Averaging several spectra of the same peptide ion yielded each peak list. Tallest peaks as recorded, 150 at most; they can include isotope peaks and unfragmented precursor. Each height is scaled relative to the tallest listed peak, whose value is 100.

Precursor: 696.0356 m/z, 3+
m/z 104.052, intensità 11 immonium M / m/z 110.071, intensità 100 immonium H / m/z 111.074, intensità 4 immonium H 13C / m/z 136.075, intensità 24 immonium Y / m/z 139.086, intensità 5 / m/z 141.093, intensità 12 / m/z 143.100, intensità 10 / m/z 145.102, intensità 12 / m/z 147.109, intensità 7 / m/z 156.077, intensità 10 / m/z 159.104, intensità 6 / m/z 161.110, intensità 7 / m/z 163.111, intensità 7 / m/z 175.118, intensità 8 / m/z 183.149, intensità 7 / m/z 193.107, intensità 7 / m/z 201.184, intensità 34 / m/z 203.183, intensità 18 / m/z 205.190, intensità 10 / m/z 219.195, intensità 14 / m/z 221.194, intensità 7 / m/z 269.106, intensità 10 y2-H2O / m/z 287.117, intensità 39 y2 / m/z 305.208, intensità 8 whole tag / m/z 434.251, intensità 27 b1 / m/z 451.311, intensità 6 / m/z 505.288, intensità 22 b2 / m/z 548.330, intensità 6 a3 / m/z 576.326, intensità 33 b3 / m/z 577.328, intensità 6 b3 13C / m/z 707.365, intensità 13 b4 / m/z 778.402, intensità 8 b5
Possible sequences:
1. (itraq8)-EAAMATYDK(itraq8)PIHM - secure
PTMs: an iTRAQ 8-plex tag on the N-terminus and an iTRAQ 8-plex tag on K9
Chemical formula: C78[13C]14H148N22[15N]2O26S2
Intensity explained: 62%
Protein: Dihydrolipoyl dehydrogenase 2, mitochondrial (LPD2, Q9M5K2)
Position in protein: 495-507
Residues whose order the peaks leave open: T6-I11, H12-M13

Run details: organism=Arabidopsis thaliana. These are HCD spectra.